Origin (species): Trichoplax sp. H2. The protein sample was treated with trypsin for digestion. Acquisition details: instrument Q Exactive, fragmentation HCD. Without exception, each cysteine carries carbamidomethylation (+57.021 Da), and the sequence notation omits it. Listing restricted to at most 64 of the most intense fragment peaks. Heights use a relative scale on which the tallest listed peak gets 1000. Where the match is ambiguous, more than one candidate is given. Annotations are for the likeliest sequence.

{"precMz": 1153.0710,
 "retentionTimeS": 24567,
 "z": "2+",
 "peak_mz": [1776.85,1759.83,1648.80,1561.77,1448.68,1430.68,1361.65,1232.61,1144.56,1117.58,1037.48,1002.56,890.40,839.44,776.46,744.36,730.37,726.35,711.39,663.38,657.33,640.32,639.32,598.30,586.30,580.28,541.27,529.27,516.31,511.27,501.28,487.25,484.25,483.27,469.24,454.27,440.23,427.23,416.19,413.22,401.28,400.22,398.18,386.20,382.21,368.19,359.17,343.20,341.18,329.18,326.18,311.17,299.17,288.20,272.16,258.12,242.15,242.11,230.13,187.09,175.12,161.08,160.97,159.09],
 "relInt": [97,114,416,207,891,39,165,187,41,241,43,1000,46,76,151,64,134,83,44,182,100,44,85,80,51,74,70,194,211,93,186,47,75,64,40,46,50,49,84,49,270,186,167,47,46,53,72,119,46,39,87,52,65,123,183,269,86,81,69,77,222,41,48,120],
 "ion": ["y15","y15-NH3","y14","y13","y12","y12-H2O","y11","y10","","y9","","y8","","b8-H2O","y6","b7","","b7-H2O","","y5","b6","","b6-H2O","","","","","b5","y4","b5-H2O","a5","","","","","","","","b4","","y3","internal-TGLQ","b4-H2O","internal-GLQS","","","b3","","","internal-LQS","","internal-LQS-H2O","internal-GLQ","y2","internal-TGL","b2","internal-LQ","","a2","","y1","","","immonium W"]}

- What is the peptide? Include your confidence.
  1. AWTGLQSISEDDPELFDIIR	very strong, 99%

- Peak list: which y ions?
  y1, y2, y3, y4, y5, y6, y8, y9, y10, y11, y12, y13, y14 and y15.

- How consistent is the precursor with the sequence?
  Calculated m/z: 1153.0710; error: 0.0 ppm.